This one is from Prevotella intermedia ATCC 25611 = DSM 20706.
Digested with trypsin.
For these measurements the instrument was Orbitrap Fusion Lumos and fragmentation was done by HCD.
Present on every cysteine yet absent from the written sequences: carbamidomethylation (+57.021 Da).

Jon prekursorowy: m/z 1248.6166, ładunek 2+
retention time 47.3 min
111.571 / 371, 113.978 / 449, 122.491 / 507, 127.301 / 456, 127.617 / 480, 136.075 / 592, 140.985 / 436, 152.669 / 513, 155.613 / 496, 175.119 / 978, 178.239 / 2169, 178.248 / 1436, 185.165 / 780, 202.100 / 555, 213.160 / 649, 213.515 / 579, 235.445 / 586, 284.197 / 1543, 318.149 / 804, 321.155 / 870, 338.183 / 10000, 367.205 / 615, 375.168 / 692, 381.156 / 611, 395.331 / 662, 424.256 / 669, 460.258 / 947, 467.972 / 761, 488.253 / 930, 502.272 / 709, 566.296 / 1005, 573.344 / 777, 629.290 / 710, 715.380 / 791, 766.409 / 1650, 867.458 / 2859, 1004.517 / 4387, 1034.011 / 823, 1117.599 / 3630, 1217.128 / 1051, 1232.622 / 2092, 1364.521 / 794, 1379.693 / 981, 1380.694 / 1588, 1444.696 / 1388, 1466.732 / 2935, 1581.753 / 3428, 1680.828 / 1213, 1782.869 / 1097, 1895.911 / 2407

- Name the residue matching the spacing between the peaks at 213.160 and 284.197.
  The observed gap, 71.037, agrees with the residue mass of alanine (A), 71.037.

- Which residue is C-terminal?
  That is arginine (R).

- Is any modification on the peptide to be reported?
  Yes, namely oxidation on M4.

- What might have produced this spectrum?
  IVAM(ox)GINTVDSFDIHTSILDYR 0.90

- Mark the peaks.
  - 136.075: immonium Y
- 175.119: y1+
- 185.165: a2+
- 213.160: b2+
- 284.197: b3+
- 318.149: int. VAM(ox)
- 321.155: y2-NH3+
- 338.183: y2+
- 375.168: int. VAM(ox)G
- 424.256: b5-CH4SO+
- 460.258: a5+
- 488.253: b5+
- 566.296: y4+
- 715.380: b7+
- 766.409: y6+
- 867.458: y7+
- 1004.517: y8+
- 1117.599: y9+
- 1232.622: y10+
- 1379.693: y11+
- 1380.694: y11+ iso1
- 1466.732: y12+
- 1581.753: y13+
- 1680.828: y14+
- 1895.911: y16+

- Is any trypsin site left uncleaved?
  No.

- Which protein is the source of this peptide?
  Meso-diaminopimelate D-dehydrogenase (CLI71_10825, A0A0S3UJ72), residues 80 to 101.

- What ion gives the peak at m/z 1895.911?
  The peak at m/z 1895.911 is y16+: the last 16 residues (NTVDSFDIHTSILDYR), charge 1+.

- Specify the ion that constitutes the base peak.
  What appears at m/z 338.183 is y2+, namely the last 2 residues (YR), charge 1+.